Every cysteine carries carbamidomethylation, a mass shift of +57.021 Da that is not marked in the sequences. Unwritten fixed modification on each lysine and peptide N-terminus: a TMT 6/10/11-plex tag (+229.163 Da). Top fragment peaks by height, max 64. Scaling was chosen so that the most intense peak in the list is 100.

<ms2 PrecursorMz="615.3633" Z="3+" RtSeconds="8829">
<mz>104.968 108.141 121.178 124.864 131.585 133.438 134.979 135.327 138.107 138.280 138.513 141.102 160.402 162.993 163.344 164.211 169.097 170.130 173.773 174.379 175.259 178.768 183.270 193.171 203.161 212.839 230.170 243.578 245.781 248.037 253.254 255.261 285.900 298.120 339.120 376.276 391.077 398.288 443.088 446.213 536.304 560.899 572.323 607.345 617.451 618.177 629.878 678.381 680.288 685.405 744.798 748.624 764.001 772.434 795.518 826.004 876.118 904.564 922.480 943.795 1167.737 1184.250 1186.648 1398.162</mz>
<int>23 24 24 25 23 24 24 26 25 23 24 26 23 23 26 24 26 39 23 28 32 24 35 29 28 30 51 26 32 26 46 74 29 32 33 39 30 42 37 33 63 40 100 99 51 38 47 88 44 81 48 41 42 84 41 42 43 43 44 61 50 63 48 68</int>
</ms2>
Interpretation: DLNLSPALIAACK
Confidence: near certain, 99%
PTMs: only the fixed ones
Elemental formula: C76[13C]8H144N18[15N]2O23S
Monoisotopic mass: 1843.0643 Da
Precursor mass error: +2.0 ppm
Bond coverage: 8 of 12
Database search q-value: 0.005
Neutral mass: 1843.068 Da
Marked peaks:
mz,ion
376.28,y1 +K
536.30,y2 +C
607.35,y3 +A
678.38,y4 +A
904.56,y6 +LI
572.32,b3 +DLN
685.41,b4 +L
772.43,b5 +S
230.17,whole tag

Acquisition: Sample organism: Mytilus galloprovincialis. Hemolymph pools centrifuged into hemocytes and serum; urea/thiourea/CHAPS lysis, acetone precipitation, TCEP/IAA, trypsin digestion; TMT-10plex labelling (5 control, 5 infected), high-pH reversed-phase fractionation into 8 fractions; nanoLC-MS/MS on LTQ-Orbitrap Elite. Proteins were digested with trypsin. Measured on LTQ Orbitrap Elite.